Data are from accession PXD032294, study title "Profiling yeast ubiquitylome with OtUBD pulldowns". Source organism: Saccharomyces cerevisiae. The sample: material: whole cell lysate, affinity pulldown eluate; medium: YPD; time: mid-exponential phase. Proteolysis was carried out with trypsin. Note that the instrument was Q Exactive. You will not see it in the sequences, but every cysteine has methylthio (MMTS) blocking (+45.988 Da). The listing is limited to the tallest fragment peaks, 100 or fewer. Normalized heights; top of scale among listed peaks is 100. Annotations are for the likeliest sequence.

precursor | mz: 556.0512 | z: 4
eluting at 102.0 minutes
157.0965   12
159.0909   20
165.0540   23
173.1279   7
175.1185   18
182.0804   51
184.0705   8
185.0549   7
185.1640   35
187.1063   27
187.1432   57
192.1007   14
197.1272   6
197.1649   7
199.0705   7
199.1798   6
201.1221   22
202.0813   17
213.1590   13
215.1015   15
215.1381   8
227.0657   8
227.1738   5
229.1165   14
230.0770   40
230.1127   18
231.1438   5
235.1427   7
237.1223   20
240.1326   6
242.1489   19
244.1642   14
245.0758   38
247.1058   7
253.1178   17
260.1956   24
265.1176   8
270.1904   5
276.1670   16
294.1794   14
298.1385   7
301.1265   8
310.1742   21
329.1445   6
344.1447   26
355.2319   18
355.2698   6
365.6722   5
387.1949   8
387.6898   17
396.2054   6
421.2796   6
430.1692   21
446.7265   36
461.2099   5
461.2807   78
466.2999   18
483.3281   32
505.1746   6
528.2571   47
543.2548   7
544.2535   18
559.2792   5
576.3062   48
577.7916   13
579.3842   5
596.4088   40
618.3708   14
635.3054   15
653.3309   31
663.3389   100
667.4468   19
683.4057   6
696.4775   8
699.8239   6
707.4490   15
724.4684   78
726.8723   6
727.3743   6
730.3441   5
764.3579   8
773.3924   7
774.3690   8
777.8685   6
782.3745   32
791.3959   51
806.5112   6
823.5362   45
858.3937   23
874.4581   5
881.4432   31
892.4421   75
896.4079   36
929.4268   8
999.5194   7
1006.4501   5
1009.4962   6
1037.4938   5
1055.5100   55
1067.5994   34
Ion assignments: 175.1185 is y(1) +R, 276.1670 is y(2) +T, 461.2807 is y(4) +GK, 231.1438 is y(4)^2, 576.3062 is y(5) +N[+0.9840], 663.3389 is y(6) +S, 791.3959 is y(7) +Q, 396.2054 is y(7)^2, 892.4421 is y(8) +T, 446.7265 is y(8)^2, 1055.5100 is y(9) +Y, 528.2571 is y(9)^2, 577.7916 is y(10)^2 +V, 635.3054 is y(11)^2 +D, 699.8239 is y(12)^2 +E, 777.8685 is y(14)^2 +GV, 355.2698 is b(3) +KLL, 483.3281 is b(4) +Q, 596.4088 is b(5) +L, 667.4468 is b(6) +A, 724.4684 is b(7) +G, 823.5362 is b(8) +V, 1067.5994 is b(10) +ED, 559.2792 is y(5)-17, 773.3924 is y(7)-18, 774.3690 is y(7)-17, 387.1949 is y(7)-18^2, 387.6898 is y(7)-17^2, 1037.4938 is y(9)-18, 466.2999 is b(4)-17, 579.3842 is b(5)-17, 707.4490 is b(7)-17, 806.5112 is b(8)-17, 696.4775 is a(7), 157.0965 is int. GV, 187.1063 is int. DV-28, 199.1798 is int. LL-28, 201.1221 is int. VE-28, 215.1015 is int. DV, 227.0657 is int. ED-18, 227.1738 is int. LL, 229.1165 is int. VE, 230.1127 is int. TQ, 237.1223 is int. YT-28, 242.1489 is int. LQ, 245.0758 is int. ED, 247.1058 is int. YT-18, 265.1176 is int. YT, 344.1447 is int. VED, 355.2319 is int. LLQ
Assignment: KLLQLAGVEDVYTQSN[+0.9840]GKTR
Reliability: 99%
Also possible: none
Formula: C96H161N27O33 | Calculated mass: 2220.1750 Da | Intensity explained: 62% | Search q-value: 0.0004 | From protein: Small ribosomal subunit protein uS5 (RPS2, P25443) | Protein's organism: Saccharomyces cerevisiae | Precursor neutral mass: 2220.176 Da | Order not shown by the fragments: K1-L3, G17-K18